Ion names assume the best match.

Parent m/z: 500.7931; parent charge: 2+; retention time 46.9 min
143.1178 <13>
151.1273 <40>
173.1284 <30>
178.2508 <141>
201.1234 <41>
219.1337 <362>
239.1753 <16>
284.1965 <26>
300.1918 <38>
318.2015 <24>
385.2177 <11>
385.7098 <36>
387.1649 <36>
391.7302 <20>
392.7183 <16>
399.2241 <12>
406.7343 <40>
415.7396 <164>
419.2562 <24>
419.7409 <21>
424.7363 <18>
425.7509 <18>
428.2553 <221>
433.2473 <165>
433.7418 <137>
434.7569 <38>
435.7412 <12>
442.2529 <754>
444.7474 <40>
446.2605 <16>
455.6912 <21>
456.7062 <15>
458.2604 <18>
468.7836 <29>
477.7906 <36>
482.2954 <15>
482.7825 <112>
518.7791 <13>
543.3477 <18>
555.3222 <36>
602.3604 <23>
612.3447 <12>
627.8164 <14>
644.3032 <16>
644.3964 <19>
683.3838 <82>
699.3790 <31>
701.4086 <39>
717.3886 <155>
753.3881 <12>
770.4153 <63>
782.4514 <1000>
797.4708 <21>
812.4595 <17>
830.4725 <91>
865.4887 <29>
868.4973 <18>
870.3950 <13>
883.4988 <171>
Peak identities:
- y2, 219.1337
- y3, 318.2015
- y4, 446.2605
- y5, 602.3604
- y6, 717.3886
- y7, 830.4725
- y7++, 415.7396
- b3, 284.1965
- b4, 399.2241
- b5, 555.3222
- b6, 683.3838
- b7, 782.4514
- b7++, 391.7302
- b8, 883.4988
- b8++, 442.2529
- y2-H2O, 201.1234
- y3-H2O, 300.1918
- y6-H2O, 699.3790
- y7-H2O, 812.4595
- y7-H2O++, 406.7343
- b8-H2O, 865.4887
- b8-H2O++, 433.2473
- b8-NH3++, 433.7418
- a2, 143.1178
- IDR internal, 385.2177
Ranking:
#1 GLIDRQVTV (prob. 99%)
Elemental formula: C43H77N13O14
Theoretical neutral mass: 999.5713 Da
Precursor error: +0.4 ppm
Explained intensity: 74%
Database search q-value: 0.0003
Protein match: Microtubule-actin cross-linking factor 1, isoforms 1/2/3/4/5 (MACF1, Q9UPN3)
Organism: Homo sapiens
Measured neutral mass: 999.572 Da
Residues the ladder does not order: G1-L2

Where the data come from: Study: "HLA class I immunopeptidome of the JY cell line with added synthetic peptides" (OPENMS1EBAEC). The sample derives from Homo sapiens. Conditions of this sample: strain: JY cell line. Sample preparation did not include digestion with a protease. How were the ions fragmented? By CID.